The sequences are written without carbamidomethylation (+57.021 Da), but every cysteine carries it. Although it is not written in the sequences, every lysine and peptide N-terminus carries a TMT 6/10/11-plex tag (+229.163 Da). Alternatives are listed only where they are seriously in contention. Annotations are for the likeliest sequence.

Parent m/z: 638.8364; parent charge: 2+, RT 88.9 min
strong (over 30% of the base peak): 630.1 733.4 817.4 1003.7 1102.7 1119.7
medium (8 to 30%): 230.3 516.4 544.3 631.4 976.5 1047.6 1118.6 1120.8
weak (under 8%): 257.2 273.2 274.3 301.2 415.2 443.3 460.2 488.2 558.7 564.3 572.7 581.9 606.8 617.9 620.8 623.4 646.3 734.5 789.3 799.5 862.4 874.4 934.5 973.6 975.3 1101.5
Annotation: 460.2 -> y3 | 646.3 -> y4 | 733.4 -> y5 | 862.4 -> y6 | 976.5 -> y7 | 301.2 -> b1 | 415.2 -> b2 | 544.3 -> b3 | 631.4 -> b4 | 817.4 -> b5 | 1003.7 -> b6 | 1102.7 -> b7 | 257.2 -> y2-17 | 443.3 -> y3-17 | 799.5 -> b5-18 | 273.2 -> a1 | 516.4 -> a3 | 630.1 -> precursor-18^2+ | 734.5 -> y5 isotope
Sequence: ANESWWVR
How sure: near certain, 99%
Calculated mass: 1275.6563 Da; Bond coverage: 7 of 7; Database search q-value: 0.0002; Protein: Uncharacterized protein (PAPYR_4978, A0ABQ8UIW8); Protein's organism: Paratrimastix pyriformis; Residues whose order the peaks leave open: none

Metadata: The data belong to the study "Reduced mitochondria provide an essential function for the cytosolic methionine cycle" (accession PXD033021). Sample origin: Paratrimastix pyriformis. The sample: material: cells; tmt channels: differential centrifugation subcellular fractions (LOPIT). The protease used was trypsin. Acquired on Orbitrap Fusion with CID. MS2 resolution: low (0.5 m/z tolerance).